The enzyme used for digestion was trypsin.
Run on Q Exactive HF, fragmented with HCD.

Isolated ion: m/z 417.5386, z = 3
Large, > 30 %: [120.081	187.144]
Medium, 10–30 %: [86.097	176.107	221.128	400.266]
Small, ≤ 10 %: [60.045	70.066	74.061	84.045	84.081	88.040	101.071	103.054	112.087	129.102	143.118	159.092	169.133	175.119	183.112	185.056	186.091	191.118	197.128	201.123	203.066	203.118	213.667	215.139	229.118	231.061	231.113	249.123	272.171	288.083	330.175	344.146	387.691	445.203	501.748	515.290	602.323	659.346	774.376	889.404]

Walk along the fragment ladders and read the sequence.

The neutral mass of the precursor (m/z 417.5386, 3+) is 1249.594 Da.

y ions in order from the C-terminus, measured from water plus a proton (19.018):
y1 175.119: +156.101 = R
y2 272.171: +97.052 = P
y3 400.266: +128.095 = K
y4 515.290: +115.024 = D
y5 602.323: +87.033 = S
y6 659.346: +57.023 = G
y7 774.376: +115.030 = D
y8 889.404: +115.028 = D
Gap between the last y ion and the whole peptide (MH+): 361.20 = an unassigned stretch

The steps fix [361.20]DDGSDKPR, where a mass stands for residues that they leave open.

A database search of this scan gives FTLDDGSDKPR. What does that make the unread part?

- FTL: calculated 361.200, observed 361.20
Peptide mass: 1249.594 Da (calculated).

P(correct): 99%
Matched peaks: imm(S) at 60.05; imm(P) at 70.07; imm(T) at 74.06; imm(K-NH3) at 84.08; imm(L/I) at 86.10; imm(D) at 88.04; imm(R-NH3) at 112.09; imm(F) at 120.08; y1 at 175.12; internal-SD-H2O at 185.06; internal-TL-CO at 187.14; internal-TL-H2O at 197.13; internal-LD-CO at 201.12; internal-SD at 203.07; internal-TL at 215.14; a2 at 221.13; internal-LD at 229.12; internal-DD at 231.06; b2-H2O at 231.11; b2 at 249.12; y2 at 272.17; internal-DDG at 288.08; y6(2+) at 330.18; internal-LDD at 344.15; y7(2+) at 387.69; y3 at 400.27; y8(2+) at 445.20; y9(2+) at 501.75; y4 at 515.29; y5 at 602.32; y6 at 659.35; y7 at 774.38; y8 at 889.40